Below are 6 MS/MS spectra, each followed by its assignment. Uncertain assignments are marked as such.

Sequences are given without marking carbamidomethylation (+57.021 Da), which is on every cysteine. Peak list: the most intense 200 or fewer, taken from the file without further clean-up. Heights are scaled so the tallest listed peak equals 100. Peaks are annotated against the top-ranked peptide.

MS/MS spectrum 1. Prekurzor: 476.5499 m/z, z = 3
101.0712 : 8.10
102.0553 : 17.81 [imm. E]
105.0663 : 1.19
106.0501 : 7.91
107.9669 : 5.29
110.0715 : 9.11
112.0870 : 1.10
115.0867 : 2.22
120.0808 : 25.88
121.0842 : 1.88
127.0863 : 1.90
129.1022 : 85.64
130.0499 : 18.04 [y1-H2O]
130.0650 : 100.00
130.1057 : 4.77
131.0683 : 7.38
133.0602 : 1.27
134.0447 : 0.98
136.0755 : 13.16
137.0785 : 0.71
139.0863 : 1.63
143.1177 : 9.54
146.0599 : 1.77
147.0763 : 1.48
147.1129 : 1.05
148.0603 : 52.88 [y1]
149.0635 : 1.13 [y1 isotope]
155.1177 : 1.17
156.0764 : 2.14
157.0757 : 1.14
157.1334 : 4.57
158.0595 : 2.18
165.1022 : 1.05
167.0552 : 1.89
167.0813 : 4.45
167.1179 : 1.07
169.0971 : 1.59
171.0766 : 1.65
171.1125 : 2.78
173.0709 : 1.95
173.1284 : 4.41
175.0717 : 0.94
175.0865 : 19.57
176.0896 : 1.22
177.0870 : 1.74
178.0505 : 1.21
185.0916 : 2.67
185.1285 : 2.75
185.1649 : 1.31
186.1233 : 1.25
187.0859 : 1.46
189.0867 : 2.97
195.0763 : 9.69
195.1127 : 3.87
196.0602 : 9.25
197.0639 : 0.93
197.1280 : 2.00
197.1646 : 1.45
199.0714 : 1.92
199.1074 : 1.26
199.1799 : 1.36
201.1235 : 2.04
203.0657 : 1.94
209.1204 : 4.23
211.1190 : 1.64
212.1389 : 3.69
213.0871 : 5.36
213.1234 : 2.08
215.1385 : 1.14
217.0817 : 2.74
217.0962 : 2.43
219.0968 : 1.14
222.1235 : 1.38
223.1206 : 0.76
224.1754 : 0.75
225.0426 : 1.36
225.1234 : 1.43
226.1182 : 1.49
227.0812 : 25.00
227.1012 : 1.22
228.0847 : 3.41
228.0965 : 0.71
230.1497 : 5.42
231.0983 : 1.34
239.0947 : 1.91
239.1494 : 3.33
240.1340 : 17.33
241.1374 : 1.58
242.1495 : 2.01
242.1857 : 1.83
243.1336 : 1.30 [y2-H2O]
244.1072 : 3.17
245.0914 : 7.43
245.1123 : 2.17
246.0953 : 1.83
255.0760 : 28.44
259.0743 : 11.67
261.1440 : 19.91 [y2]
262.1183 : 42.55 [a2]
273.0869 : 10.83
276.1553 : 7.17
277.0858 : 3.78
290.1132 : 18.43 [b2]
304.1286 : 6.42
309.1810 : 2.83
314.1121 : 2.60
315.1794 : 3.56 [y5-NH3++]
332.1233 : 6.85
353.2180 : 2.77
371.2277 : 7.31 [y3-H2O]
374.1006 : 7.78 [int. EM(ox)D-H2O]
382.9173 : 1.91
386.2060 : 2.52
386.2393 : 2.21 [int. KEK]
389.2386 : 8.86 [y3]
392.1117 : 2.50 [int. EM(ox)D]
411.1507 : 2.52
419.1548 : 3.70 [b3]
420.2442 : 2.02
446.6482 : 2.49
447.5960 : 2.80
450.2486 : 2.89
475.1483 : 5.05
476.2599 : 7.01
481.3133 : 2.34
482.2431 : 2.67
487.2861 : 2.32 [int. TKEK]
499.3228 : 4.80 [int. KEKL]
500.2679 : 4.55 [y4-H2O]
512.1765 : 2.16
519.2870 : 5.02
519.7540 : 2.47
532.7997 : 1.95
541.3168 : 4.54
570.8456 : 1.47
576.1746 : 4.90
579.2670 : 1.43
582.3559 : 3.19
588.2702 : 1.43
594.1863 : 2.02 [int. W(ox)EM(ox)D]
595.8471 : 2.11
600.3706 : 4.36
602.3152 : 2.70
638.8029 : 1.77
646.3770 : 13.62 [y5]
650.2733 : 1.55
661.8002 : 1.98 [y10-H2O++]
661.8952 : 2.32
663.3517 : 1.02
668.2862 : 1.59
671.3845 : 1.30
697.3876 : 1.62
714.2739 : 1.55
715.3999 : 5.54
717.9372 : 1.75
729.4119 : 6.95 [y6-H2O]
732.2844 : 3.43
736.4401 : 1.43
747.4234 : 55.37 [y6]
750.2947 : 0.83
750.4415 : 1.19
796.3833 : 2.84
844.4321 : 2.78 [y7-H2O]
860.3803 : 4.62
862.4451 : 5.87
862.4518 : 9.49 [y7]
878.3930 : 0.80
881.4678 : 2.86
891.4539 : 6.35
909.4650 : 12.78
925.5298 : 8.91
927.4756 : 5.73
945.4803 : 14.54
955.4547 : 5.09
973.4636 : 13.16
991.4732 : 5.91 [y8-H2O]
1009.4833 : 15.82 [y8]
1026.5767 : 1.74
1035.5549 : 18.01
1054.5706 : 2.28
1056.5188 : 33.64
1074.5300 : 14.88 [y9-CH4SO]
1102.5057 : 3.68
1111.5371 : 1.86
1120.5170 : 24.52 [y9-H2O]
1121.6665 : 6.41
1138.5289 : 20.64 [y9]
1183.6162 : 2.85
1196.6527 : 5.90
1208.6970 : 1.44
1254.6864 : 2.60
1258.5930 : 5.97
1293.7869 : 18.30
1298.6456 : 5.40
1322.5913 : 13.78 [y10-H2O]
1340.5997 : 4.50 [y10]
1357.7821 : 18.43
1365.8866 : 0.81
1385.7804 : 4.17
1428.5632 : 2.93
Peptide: SW(ox)EM(ox)DTKEKLE [probable, 90%]
Share of listed intensity explained: 31%
Backbone bonds with an ion: 9 of 10
Protein: Peptidyl-prolyl cis-trans isomerase FKBP5 (FKBP5, Q13451)

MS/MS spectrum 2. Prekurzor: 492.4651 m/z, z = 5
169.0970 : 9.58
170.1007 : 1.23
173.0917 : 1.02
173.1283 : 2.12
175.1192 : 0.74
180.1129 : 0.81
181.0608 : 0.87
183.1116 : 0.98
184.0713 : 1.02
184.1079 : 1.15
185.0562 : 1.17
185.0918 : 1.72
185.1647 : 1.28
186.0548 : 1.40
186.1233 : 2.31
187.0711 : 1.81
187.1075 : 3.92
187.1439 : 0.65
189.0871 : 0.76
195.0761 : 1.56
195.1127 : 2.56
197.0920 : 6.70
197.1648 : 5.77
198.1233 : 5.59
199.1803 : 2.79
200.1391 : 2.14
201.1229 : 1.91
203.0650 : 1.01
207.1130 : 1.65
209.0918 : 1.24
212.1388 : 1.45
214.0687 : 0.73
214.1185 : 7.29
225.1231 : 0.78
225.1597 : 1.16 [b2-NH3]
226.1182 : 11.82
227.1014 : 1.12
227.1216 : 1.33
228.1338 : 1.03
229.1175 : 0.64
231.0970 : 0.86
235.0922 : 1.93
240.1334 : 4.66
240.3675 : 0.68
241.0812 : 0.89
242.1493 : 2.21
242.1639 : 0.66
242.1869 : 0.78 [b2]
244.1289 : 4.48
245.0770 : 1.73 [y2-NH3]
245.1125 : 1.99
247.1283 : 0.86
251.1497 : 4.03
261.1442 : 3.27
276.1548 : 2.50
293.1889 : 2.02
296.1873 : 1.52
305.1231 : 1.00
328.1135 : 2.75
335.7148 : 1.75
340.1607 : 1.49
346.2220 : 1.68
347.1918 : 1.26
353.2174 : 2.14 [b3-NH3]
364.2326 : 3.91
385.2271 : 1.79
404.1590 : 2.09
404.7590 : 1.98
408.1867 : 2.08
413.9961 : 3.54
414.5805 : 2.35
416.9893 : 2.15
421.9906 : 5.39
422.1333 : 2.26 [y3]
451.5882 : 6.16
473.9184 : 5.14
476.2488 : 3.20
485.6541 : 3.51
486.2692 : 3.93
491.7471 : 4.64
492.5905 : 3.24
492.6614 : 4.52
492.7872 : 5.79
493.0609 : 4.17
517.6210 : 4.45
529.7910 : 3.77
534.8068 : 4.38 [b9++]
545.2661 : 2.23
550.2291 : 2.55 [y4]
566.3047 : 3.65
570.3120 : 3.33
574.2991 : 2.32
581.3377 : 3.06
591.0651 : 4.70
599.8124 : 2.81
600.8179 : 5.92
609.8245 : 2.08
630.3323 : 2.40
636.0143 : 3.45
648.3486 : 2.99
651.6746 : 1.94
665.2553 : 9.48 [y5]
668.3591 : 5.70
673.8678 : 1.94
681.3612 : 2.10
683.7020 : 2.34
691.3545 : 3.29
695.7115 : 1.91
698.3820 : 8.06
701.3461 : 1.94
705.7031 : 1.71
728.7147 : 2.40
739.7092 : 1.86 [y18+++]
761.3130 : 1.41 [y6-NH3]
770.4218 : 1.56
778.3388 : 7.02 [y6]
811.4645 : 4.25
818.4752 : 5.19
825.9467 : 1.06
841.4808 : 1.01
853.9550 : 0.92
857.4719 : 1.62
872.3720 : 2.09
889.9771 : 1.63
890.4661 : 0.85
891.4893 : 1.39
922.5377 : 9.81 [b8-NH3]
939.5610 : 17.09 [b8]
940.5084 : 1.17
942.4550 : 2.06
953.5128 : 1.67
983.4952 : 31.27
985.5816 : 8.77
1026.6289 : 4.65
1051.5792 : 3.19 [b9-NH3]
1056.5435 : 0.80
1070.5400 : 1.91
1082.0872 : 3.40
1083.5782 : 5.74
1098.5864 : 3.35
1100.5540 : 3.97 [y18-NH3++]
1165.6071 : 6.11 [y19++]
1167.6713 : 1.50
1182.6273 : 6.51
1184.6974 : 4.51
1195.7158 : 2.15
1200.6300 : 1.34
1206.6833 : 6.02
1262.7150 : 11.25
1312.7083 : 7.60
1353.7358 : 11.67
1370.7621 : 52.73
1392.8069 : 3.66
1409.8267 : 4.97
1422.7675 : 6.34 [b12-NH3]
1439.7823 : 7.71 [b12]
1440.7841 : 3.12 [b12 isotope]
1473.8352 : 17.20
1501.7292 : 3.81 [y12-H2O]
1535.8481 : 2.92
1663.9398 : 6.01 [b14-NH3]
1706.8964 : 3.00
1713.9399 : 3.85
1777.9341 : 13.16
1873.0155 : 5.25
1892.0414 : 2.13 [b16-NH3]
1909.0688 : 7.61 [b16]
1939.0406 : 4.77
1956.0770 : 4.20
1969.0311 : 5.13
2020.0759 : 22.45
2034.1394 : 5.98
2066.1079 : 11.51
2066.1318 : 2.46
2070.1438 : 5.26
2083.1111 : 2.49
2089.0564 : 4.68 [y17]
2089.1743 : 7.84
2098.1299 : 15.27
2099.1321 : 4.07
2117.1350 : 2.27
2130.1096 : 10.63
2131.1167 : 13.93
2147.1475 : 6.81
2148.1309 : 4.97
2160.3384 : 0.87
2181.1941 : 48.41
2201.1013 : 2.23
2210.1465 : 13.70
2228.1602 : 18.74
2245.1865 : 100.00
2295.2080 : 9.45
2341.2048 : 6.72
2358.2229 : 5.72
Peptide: KLQGK(me3)INDEDKQKILDKCNE [outside chance, 30%]; else K(me3)LQGKINDEDKQKILDKCNE [outside chance, 10%]

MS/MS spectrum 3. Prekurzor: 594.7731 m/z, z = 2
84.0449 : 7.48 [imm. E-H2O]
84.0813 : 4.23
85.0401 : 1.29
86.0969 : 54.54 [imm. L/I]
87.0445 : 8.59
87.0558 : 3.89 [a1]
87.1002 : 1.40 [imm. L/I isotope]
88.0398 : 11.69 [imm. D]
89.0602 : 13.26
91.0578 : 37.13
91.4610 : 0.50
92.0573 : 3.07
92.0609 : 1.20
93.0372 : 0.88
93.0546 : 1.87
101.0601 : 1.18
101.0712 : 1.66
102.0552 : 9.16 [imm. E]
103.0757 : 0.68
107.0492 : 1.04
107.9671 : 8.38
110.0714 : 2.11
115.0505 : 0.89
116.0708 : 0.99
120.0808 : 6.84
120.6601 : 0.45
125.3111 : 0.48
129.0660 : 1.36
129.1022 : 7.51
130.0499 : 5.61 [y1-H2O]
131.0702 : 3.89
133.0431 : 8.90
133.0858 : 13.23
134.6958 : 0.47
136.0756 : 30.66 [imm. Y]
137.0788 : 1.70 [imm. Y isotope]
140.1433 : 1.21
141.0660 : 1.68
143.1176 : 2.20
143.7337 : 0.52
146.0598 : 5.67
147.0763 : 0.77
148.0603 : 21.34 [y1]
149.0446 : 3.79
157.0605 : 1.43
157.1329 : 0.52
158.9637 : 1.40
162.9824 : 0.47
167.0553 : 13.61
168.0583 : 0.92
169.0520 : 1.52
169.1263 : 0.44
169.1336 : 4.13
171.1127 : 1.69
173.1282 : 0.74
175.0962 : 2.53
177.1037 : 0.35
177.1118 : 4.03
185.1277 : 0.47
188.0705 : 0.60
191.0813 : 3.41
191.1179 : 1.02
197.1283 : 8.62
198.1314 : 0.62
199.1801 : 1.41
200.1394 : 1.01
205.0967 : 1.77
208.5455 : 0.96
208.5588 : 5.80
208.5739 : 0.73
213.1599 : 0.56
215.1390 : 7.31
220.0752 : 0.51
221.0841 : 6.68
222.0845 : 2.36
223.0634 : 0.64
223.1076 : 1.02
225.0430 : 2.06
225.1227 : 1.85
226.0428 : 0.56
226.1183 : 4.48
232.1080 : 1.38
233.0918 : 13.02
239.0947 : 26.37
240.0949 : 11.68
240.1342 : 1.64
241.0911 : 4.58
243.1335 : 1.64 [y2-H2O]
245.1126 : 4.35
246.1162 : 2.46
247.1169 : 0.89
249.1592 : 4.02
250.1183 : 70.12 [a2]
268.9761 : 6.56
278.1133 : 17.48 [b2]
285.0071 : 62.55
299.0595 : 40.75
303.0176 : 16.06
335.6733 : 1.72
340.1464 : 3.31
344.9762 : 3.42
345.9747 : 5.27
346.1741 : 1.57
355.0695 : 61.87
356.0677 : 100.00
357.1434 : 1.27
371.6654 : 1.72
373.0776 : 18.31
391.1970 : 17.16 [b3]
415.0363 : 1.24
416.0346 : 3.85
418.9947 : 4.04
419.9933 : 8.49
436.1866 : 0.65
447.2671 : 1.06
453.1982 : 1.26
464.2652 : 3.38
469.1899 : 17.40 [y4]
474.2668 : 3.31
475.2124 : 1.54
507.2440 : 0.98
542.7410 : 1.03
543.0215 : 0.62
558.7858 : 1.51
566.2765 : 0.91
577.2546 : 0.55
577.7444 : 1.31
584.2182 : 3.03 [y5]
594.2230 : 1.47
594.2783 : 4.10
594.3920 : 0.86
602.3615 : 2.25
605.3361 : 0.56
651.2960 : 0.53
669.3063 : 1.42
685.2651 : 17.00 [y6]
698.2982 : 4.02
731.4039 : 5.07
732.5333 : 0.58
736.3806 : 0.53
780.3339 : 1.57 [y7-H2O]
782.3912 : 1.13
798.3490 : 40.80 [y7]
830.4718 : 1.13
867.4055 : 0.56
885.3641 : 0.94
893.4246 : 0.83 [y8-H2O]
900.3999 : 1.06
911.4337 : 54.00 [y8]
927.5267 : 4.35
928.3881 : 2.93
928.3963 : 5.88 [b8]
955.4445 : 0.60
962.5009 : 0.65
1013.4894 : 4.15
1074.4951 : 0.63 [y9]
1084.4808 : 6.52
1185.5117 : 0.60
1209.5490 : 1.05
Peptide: NYLLTDEGLE with a sodium ion in place of a proton (+21.982 Da); the site is not settled [probable, 90%]
Protein: Maltose/maltodextrin-binding periplasmic protein (malE, P0AEX9)

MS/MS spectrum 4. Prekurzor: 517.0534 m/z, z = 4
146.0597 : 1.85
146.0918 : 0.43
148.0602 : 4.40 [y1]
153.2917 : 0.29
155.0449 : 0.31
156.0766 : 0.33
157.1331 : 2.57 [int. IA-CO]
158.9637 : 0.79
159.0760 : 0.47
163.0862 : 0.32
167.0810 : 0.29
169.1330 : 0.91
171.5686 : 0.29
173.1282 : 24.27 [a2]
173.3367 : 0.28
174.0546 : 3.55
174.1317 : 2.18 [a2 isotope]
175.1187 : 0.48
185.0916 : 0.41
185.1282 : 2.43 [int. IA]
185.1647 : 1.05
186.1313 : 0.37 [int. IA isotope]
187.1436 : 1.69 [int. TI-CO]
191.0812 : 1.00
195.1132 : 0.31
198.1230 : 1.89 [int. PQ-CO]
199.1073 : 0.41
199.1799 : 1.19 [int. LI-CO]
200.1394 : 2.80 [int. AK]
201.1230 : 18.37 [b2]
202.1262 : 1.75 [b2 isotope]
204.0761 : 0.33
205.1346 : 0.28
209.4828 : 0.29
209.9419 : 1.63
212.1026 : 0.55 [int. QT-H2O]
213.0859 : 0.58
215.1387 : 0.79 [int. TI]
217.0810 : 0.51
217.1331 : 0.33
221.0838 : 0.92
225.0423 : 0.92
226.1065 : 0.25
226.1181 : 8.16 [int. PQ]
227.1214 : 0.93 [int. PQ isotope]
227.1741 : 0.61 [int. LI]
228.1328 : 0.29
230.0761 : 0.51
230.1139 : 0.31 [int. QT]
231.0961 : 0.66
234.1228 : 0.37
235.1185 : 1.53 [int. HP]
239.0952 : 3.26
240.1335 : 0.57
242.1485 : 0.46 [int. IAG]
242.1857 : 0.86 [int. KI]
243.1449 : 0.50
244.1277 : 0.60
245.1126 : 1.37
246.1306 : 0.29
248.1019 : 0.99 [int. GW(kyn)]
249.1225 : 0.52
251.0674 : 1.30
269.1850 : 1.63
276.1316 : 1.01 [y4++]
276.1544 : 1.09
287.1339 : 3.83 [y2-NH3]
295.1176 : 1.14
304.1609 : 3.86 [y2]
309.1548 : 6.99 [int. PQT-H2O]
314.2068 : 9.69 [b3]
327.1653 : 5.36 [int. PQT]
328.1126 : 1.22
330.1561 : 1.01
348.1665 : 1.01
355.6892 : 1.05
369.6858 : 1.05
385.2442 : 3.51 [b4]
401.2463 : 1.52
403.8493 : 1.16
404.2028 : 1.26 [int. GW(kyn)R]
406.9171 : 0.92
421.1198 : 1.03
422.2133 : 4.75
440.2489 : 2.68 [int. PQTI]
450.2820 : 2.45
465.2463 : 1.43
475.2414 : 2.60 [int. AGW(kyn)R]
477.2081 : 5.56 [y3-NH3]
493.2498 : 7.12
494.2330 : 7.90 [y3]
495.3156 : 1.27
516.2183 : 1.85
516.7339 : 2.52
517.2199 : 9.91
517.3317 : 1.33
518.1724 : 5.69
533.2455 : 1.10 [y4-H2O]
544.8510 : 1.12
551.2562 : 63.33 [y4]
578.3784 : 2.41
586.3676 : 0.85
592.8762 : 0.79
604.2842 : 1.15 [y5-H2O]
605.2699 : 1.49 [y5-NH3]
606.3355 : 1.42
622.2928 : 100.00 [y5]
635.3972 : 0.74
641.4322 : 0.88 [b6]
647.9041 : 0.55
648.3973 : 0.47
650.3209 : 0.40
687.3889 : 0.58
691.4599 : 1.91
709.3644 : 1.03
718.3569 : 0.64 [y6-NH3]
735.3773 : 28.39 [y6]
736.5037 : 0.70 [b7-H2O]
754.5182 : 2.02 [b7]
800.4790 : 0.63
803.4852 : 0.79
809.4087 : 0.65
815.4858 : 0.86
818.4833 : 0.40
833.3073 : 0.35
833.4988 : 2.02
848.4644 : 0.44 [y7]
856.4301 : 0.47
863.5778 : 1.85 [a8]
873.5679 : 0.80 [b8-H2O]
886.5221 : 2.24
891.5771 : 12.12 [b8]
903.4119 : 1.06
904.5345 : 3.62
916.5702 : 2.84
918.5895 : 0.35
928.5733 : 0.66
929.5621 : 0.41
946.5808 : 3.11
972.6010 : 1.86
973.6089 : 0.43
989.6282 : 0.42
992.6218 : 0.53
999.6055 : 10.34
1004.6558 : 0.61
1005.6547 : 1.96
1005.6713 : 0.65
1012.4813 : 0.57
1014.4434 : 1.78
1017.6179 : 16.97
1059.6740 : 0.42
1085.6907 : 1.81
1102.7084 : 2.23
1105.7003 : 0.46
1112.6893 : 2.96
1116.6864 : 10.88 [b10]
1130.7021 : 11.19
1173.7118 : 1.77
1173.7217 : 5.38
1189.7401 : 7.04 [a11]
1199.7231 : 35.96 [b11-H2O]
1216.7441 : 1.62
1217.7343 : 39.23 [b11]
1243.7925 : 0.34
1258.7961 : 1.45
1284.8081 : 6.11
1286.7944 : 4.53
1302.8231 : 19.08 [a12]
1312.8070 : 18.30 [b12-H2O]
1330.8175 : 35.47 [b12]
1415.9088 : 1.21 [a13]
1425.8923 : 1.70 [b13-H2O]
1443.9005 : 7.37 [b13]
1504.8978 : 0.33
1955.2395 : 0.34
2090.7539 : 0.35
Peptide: SLIAKKIHPQTIIAGW(kyn)RE [probable, 90%]
Share of listed intensity explained: 73%
Backbone bonds with an ion: 14 of 17
Protein: T-complex protein 1 subunit beta (CCT2, P78371)

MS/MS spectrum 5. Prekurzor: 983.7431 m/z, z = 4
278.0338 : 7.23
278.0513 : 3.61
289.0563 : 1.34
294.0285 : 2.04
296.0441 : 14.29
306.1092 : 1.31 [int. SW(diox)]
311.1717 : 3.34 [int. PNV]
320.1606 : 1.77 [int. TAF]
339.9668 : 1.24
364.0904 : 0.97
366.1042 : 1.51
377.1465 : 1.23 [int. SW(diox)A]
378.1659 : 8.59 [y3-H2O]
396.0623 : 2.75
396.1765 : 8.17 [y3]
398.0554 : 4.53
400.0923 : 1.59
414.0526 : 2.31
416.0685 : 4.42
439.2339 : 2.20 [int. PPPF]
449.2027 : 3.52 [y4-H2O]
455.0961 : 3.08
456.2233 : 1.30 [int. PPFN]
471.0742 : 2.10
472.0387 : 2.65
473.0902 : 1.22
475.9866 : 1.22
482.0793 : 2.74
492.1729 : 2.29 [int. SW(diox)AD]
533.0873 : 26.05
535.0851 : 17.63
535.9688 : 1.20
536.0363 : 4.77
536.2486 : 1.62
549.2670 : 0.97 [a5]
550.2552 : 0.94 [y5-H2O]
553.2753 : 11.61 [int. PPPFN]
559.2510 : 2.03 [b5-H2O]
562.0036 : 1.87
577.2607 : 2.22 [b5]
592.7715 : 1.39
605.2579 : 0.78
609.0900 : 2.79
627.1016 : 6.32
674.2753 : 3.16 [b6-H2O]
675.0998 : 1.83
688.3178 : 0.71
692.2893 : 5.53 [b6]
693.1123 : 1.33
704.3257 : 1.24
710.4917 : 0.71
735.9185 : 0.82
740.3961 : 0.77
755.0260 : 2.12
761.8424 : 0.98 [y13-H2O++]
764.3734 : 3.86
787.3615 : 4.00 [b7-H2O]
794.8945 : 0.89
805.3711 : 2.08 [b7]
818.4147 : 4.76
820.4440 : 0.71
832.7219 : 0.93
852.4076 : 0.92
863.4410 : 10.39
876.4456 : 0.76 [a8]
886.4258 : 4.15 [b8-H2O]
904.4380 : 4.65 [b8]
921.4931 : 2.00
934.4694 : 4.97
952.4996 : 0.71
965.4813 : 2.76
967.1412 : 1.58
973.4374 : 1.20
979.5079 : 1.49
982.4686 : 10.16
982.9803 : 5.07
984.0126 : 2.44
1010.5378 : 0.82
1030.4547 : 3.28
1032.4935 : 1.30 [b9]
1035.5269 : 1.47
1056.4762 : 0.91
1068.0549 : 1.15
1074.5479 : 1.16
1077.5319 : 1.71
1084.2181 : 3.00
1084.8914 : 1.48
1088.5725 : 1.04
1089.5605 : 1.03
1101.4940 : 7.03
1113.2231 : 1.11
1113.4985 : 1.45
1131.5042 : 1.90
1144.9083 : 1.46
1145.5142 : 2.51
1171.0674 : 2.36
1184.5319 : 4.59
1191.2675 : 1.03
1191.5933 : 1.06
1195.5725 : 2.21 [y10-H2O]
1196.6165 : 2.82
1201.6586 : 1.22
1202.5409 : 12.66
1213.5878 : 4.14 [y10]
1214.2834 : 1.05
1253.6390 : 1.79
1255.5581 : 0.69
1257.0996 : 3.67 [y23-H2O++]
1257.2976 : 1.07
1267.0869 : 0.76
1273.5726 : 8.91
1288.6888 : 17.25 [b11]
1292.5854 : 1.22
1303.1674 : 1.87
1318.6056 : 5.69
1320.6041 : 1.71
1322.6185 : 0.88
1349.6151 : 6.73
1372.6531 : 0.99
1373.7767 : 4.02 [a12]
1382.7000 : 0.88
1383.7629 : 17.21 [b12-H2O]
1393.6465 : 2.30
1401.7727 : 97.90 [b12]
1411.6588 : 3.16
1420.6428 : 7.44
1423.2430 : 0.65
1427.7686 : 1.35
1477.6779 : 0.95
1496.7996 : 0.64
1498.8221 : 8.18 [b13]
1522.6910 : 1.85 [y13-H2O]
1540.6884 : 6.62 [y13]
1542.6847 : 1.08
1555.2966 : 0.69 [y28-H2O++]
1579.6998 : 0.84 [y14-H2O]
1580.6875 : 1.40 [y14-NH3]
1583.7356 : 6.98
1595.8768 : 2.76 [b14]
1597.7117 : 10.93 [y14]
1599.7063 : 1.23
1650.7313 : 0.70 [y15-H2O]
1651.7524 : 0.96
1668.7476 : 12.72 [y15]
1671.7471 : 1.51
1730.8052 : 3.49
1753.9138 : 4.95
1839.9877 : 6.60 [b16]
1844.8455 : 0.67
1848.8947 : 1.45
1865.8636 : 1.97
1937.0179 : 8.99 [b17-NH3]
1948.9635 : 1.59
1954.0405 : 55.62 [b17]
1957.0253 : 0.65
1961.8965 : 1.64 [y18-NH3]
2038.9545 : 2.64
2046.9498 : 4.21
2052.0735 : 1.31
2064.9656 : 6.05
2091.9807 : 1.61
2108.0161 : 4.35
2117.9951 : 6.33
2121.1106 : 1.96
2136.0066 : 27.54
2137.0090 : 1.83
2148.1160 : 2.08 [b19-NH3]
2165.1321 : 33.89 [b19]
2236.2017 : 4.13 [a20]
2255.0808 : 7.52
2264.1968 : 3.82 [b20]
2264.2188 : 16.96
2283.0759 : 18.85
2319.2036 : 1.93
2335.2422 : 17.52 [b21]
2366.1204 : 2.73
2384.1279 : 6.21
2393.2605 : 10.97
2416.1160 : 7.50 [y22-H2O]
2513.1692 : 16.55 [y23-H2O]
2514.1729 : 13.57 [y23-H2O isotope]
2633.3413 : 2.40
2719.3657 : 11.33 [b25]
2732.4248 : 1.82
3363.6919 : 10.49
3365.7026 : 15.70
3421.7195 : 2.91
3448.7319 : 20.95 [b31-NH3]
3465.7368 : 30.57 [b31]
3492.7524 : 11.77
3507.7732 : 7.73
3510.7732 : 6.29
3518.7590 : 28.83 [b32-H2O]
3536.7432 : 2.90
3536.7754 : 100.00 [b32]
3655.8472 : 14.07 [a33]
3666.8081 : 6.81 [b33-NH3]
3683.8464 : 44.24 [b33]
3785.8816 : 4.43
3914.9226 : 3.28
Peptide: SLSW(diox)ADLVQKKIPPPFNPNVAGPDDIRNFDTAFTE [probable, 85%]
Share of listed intensity explained: 57%
Backbone bonds with an ion: 19 of 34
Protein: Serine/threonine-protein kinase Sgk3 (SGK3, Q96BR1)

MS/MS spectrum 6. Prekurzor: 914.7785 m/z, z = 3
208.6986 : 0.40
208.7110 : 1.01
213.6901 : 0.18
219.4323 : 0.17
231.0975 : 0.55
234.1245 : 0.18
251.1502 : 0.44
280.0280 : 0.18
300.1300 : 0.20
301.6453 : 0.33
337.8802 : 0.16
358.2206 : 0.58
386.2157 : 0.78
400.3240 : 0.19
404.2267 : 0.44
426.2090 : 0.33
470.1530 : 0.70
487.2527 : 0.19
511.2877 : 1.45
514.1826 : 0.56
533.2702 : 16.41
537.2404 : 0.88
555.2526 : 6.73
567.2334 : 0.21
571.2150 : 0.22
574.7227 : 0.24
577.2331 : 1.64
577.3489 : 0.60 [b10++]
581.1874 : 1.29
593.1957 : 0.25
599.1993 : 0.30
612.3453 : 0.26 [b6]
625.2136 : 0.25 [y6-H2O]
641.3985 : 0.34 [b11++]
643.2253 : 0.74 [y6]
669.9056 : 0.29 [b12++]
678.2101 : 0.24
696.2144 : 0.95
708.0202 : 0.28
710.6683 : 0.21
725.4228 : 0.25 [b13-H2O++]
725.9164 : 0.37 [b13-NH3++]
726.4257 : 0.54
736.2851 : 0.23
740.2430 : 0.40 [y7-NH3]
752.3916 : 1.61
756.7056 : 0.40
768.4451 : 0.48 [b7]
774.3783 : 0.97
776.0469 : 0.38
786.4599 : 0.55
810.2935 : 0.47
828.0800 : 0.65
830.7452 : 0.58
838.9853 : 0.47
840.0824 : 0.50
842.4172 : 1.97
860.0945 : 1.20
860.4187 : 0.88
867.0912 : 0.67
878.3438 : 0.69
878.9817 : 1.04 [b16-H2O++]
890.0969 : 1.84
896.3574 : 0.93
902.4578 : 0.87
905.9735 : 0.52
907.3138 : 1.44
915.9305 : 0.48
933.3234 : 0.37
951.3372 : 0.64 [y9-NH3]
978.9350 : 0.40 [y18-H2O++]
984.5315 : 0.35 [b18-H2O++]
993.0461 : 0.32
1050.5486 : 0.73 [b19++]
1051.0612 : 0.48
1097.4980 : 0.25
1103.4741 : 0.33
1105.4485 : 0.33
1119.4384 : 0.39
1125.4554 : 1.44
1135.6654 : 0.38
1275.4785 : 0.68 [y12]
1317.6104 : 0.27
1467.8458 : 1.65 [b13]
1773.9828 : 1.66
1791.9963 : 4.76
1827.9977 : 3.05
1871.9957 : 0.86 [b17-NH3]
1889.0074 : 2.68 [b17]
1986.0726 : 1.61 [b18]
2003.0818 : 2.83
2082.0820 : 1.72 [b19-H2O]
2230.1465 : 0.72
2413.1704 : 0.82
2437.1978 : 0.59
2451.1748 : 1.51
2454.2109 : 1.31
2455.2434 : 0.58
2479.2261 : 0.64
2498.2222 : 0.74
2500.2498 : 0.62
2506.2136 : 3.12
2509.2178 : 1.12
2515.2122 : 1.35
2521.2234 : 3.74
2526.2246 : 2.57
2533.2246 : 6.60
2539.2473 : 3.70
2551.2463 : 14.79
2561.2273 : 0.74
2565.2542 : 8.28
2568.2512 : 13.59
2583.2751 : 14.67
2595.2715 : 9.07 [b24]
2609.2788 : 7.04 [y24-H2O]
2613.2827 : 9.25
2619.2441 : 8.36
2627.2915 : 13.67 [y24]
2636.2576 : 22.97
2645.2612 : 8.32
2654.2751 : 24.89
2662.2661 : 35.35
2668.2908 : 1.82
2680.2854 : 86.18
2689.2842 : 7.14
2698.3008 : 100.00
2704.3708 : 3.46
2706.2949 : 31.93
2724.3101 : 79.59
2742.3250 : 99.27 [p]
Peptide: DGGIIRRTKRKGEGYSNPNEGATVE, carrying a calcium ion in place of two protons (+37.947 Da) at an undetermined site [uncertain, 40%]

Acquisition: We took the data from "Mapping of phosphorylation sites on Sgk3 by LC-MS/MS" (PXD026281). The sample was sourced from Homo sapiens. Digestion was done with Glu-C. Instrument: Q Exactive. Fragment m/z values are singly charged equivalents where a charge could be assigned, and as recorded otherwise.